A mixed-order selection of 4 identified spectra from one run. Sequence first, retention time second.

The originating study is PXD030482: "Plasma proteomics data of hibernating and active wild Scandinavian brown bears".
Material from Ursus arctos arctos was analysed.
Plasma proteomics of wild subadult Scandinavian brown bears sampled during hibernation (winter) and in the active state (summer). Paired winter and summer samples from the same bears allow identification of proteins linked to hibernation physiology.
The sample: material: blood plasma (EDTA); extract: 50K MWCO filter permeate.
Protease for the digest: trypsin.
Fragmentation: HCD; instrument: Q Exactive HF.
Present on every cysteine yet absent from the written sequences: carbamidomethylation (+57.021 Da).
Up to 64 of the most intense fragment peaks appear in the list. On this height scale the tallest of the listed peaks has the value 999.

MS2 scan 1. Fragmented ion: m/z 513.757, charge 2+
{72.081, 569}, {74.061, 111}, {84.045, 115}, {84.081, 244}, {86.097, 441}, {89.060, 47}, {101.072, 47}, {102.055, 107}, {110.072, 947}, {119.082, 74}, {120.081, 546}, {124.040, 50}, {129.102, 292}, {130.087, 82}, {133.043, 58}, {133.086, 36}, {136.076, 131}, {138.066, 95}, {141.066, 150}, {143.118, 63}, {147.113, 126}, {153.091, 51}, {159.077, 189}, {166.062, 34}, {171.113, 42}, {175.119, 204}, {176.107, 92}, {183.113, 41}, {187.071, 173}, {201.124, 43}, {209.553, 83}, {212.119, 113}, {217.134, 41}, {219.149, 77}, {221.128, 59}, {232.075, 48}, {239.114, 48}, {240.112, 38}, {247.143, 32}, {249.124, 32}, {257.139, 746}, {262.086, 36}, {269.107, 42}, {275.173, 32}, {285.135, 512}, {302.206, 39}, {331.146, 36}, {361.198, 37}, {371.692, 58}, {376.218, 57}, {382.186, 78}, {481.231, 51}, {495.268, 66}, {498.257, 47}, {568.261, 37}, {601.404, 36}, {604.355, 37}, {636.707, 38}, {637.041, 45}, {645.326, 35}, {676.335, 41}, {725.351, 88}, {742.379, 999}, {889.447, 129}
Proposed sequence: HFPFHWR
Match probability: 0.99
Alternatives: n/a
Fragment annotation: immonium H (110.072), immonium F (120.081), y1 (175.119), a2 (257.139), b2 (285.135), y2 (361.198), y5++ (371.692), b3 (382.186), y3-NH3 (481.231), y3 (498.257), y4 (645.326), y5-NH3 (725.351), y5 (742.379), y6 (889.447)
tR = 38.8 min

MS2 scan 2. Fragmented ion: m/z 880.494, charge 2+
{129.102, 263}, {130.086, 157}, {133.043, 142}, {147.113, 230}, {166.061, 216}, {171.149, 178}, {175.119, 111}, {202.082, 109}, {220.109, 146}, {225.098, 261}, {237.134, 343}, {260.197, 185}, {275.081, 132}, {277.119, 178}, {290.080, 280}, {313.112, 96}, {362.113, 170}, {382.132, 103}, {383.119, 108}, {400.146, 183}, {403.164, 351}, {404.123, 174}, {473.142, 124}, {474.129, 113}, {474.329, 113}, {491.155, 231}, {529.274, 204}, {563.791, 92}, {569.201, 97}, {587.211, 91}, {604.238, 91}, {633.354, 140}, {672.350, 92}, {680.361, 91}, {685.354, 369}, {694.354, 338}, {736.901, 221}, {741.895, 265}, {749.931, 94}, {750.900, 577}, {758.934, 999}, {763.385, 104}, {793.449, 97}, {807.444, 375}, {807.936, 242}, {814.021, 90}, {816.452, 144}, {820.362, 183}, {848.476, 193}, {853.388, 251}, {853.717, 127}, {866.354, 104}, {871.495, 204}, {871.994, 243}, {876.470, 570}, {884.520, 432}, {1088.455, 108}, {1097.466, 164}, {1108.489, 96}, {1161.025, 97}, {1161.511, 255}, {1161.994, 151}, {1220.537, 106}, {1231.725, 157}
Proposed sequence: KDERPHLPGQQTILK
Match probability: 0.99
Alternatives: n/a
Fragment annotation: y1-H2O (129.102), y1-NH3 (130.086), y1 (147.113), y2 (260.197), y4 (474.329), b4 (529.274), b12-H2O++ (685.354), b12++ (694.354), b13-H2O++ (741.895), y13-H2O++ (749.931), b13++ (750.900), y13++ (758.934), b6 (763.385), b14++ (807.444), y14-NH3++ (807.936), y14++ (816.452), a7 (848.476), prec-H2O++ (871.495), prec-H2O++ isotope (871.994), b7 (876.470), y8 (884.520), y11 (1231.725)
tR = 22.8 min

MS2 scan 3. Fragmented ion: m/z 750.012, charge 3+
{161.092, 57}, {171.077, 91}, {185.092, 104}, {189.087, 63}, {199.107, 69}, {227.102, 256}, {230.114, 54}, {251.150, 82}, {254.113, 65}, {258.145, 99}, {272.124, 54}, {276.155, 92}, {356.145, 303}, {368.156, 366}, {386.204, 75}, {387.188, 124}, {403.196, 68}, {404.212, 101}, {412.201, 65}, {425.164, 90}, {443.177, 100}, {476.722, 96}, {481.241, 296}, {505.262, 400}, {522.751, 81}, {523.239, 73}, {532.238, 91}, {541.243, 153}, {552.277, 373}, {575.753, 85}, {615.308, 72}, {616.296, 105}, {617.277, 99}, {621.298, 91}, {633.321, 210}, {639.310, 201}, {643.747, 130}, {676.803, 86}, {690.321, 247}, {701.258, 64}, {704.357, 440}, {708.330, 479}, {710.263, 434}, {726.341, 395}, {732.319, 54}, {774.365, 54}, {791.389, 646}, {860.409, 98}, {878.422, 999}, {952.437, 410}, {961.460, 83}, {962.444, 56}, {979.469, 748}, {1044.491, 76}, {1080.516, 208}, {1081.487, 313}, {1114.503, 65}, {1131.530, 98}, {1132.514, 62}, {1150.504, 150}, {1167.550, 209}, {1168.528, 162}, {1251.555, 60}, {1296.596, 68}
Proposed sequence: TEHLASSPEESTTSSAQTQEK
Match probability: 0.99
Alternatives: n/a
Fragment annotation: internal ST-CO (161.092), internal ST-H2O (171.077), internal SP (185.092), internal ST (189.087), internal PE-CO (199.107), internal PE (227.102), internal QT (230.114), internal HL (251.150), internal SSP-H2O (254.113), y2-H2O (258.145), internal SSP (272.124), y2 (276.155), internal PEE (356.145), b3 (368.156), y3-H2O (386.204), y3-NH3 (387.188), b8-H2O++ (403.196), y3 (404.212), b8++ (412.201), internal SPEE (443.177), b9++ (476.722), b4 (481.241), y4 (505.262), b10-H2O++ (532.238), b10++ (541.243), b5 (552.277), b11-H2O++ (575.753), y5-H2O (615.308), y5-NH3 (616.296), b6-H2O (621.298), y5 (633.321), b6 (639.310), b13-H2O++ (676.803), y6 (704.357), b7-H2O (708.330), b7 (726.341), y7-NH3 (774.365), y7 (791.389), y8-H2O (860.409), y8 (878.422), b9 (952.437), y9-H2O (961.460), y9-NH3 (962.444), y9 (979.469), y10 (1080.516), b10 (1081.487), b11-H2O (1150.504), y11 (1167.550), b12-H2O (1251.555), y12 (1296.596)
tR = 18.6 min

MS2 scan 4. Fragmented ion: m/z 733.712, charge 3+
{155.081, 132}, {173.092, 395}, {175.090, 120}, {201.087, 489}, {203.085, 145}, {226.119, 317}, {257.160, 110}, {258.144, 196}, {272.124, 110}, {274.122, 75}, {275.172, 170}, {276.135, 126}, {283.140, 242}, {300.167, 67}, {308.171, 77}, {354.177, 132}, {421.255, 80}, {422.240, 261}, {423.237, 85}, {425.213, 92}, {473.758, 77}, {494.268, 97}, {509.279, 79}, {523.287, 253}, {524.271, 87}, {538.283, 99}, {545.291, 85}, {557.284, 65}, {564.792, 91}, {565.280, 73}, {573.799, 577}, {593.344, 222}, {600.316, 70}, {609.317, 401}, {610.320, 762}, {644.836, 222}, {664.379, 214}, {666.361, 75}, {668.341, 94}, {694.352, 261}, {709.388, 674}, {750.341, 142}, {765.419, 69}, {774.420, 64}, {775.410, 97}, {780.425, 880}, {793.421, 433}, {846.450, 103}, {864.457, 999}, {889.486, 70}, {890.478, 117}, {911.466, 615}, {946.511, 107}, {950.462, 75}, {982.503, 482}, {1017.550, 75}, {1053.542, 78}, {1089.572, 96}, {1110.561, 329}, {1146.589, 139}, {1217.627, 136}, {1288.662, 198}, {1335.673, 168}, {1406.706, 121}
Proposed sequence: AEATALHVAPQGAAMAVSTFQK
Match probability: 0.99
Alternatives: n/a
Fragment annotation: a2 (173.092), internal AM-CO (175.090), b2 (201.087), internal AM (203.085), internal PQ (226.119), y2-H2O (257.160), y2-NH3 (258.144), b3 (272.124), internal AAM (274.122), y2 (275.172), internal FQ (276.135), internal PQG (283.140), internal HVA (308.171), internal APQG (354.177), internal ALHV (421.255), y3 (422.240), internal TALH (423.237), internal PQGAA (425.213), y4 (523.287), b11++ (545.291), b12-H2O++ (564.792), b12-NH3++ (565.280), b12++ (573.799), b13-H2O++ (600.316), b13++ (609.317), y5 (610.320), b14++ (644.836), a7 (666.361), y13++ (668.341), b7 (694.352), y6 (709.388), b8-H2O (775.410), y7 (780.425), b8 (793.421), b9-H2O (846.450), b9 (864.457), y8 (911.466), y9 (982.503), y10 (1053.542), b11 (1089.572), y11 (1110.561), b12 (1146.589), b13 (1217.627), b14 (1288.662), y13 (1335.673), y14 (1406.706)
tR = 28.6 min